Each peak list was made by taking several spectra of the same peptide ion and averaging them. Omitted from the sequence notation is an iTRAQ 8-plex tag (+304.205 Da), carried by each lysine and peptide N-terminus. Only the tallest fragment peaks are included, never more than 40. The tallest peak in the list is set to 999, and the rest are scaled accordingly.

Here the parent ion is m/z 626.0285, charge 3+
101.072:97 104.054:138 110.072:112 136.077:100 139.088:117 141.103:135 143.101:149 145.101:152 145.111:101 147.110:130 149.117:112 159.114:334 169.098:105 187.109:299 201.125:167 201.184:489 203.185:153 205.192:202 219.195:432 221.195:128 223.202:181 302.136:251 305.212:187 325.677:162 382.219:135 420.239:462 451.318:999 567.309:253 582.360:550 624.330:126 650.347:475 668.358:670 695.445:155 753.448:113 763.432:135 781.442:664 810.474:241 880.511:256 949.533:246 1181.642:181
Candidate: DFTLVSVDLMK
Confidence: 0.99
PTMs: only the fixed ones
Molecular formula: C71[13C]14H142N18[15N]2O24S
Calculated monoisotopic mass: 1875.0637 Da
Intensity explained: 67%
Bond coverage: 9 of 10
From protein: Glutathione S-transferase GstA (gstA, P0A9D2)
Order not shown by the fragments: S6-V7
Fragment ions: 451.32 [y1]; 582.36 [y2]; 695.45 [y3]; 810.47 [y4]; 420.24 [b1]; 567.31 [b2]; 668.36 [b3]; 781.44 [b4]; 880.51 [b5]; 1181.64 [b8]; 650.35 [b3-H2O]; 763.43 [b4-H2O]; 949.53 [b6-H2O]; 753.45 [a4]; 159.11 [internal-VS-CO]; 169.10 [internal-VS-H2O]; 187.11 [internal-VS]; 302.14 [internal-SVD]; 104.05 [Imm-M]; 305.21 [cleaved tag]

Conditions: The sample derives from Escherichia coli. Precursor fragmentation: HCD.